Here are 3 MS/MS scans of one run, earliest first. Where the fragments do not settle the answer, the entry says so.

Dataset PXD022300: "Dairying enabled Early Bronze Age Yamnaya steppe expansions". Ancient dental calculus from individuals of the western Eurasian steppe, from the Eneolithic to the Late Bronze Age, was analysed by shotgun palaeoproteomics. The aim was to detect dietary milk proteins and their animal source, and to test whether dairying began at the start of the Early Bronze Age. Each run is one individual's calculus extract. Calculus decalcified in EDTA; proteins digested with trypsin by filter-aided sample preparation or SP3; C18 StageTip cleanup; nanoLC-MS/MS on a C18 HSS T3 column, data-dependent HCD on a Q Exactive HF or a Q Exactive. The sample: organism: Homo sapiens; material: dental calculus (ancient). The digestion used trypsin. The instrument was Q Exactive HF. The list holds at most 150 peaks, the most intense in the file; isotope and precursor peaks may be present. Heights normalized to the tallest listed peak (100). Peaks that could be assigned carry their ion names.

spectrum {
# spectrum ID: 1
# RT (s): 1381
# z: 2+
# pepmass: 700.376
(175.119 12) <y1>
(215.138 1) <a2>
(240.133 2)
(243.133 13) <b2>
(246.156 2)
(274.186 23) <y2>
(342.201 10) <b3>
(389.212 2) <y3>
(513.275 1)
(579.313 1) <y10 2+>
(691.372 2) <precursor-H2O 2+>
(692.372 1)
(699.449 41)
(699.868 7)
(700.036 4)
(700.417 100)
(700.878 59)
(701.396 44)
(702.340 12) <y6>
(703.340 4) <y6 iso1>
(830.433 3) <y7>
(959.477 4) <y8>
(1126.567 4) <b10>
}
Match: LEVVQ(deam)KPTDDVR [0.99]
Calculated mass: 1398.7355 Da | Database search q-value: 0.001 | Order taken from the database: L1-E2, P7-D9

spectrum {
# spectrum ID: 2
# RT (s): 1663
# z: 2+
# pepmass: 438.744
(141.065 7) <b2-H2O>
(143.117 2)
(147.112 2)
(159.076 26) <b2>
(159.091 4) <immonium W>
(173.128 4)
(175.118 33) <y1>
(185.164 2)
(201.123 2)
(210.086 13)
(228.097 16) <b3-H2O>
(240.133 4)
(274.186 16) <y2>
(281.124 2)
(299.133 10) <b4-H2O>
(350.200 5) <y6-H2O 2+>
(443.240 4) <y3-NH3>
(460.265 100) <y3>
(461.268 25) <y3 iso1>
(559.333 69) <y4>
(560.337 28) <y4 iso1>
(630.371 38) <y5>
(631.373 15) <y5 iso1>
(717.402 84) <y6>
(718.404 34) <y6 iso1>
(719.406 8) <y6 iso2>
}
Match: GTSAVWVR as its M+1 isotope [0.99]
Calculated mass: 874.4661 Da | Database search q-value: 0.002 | Order taken from the database: G1-T2

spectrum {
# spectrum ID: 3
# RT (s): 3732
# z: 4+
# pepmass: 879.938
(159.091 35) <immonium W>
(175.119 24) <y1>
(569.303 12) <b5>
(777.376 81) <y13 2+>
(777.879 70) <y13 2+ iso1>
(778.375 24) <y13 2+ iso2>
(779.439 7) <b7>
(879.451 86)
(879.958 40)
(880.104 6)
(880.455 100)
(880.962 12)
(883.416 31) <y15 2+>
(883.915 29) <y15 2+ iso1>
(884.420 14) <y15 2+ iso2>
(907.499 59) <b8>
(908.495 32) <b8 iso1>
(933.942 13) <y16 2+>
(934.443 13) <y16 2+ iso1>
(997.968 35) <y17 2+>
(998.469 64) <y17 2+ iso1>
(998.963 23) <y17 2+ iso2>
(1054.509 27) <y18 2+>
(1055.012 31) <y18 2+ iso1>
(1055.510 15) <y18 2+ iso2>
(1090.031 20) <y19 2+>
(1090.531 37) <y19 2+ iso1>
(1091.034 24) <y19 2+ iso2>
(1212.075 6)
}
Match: VDRPTPLQWNQAIQTPDFRTESGFTQMPPR as its M+3 isotope [0.40] / VDRPTPLQWN(deam)QAIQTPDFRTESGFTQMPPR as its M+2 isotope [0.35] / VDRPTPLQWNQ(deam)AIQTPDFRTESGFTQMPPR as its M+2 isotope [0.10]